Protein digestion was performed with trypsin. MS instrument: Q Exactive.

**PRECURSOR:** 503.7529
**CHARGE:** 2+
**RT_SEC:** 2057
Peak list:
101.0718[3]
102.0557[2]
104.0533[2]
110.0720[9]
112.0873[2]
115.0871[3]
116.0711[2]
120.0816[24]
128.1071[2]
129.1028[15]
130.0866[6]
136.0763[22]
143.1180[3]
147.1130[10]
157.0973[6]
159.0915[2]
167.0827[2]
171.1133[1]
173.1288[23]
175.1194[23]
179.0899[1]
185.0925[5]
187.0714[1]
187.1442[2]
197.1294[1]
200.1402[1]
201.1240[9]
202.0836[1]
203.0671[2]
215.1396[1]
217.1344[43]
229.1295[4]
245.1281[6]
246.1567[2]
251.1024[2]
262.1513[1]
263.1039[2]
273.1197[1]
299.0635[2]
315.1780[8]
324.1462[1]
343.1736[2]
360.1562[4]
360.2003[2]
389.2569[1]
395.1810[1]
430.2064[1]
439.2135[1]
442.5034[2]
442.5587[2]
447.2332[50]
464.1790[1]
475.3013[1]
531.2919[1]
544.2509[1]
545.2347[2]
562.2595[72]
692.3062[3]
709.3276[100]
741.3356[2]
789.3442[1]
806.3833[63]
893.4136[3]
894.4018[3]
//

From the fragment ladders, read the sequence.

With m/z 503.7529 and charge 2+, the precursor has a neutral mass of 1005.491 Da.

Series: y; read from: C-terminus; start: water plus a proton (19.018):
y1 175.1194: +156.1016 = R
y2 246.1567: +71.0373 = A
y3 360.2003: +114.0436 = N
y4 447.2332: +87.0329 = S
y5 562.2595: +115.0263 = D
y6 709.3276: +147.0681 = F
y7 806.3833: +97.0557 = P
y8 893.4136: +87.0303 = S
Interval from the last y ion to the full peptide (MH+): 113.08 = L/I

Assigned peptide ISPFDSNAR, theoretical mass 1005.488 Da. Note that the steps do not separate L from I.

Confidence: 0.99
Annotated peaks: 175.1194 -> y1 | 246.1567 -> y2 | 360.2003 -> y3 | 447.2332 -> y4 | 562.2595 -> y5 | 709.3276 -> y6 | 806.3833 -> y7 | 893.4136 -> y8 | 201.1240 -> b2 | 229.1295 -> y2-NH3 | 343.1736 -> y3-NH3 | 430.2064 -> y4-NH3 | 544.2509 -> y5-H2O | 545.2347 -> y5-NH3 | 273.1197 -> y5-NH3++ | 692.3062 -> y6-NH3 | 395.1810 -> y7-NH3++ | 173.1288 -> a2 | 157.0973 -> internal SP-CO | 167.0827 -> internal SP-H2O | 185.0925 -> internal SP | 202.0836 -> internal SN | 203.0671 -> internal DS | 217.1344 -> internal PF-CO | 245.1281 -> internal PF | 263.1039 -> internal FD | 360.1562 -> internal PFD | 464.1790 -> internal FDSN | 112.0873 -> Imm-R-NH3 | 120.0816 -> Imm-F